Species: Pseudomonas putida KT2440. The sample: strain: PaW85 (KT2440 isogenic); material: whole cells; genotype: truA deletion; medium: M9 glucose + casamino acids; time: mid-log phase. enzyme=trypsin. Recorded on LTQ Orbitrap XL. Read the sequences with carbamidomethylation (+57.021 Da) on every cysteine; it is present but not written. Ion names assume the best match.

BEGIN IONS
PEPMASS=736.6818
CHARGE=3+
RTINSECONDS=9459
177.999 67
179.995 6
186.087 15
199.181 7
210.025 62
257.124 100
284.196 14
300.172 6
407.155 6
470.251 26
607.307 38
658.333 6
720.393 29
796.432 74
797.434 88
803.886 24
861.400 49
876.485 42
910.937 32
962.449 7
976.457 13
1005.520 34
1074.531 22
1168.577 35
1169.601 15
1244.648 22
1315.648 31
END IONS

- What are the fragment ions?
  186.087 → GQ internal
257.124 → b3
407.155 → DYQ internal
470.251 → y4
607.307 → y5
658.333 → y11++
720.393 → y6
803.886 → y13++
861.400 → y14++
876.485 → y8
910.937 → y15++
976.457 → y16++
1005.520 → y9
1168.577 → y10
1315.648 → y11

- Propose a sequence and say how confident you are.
  * AGQMVDYQFYEGVIHSHAR - 99%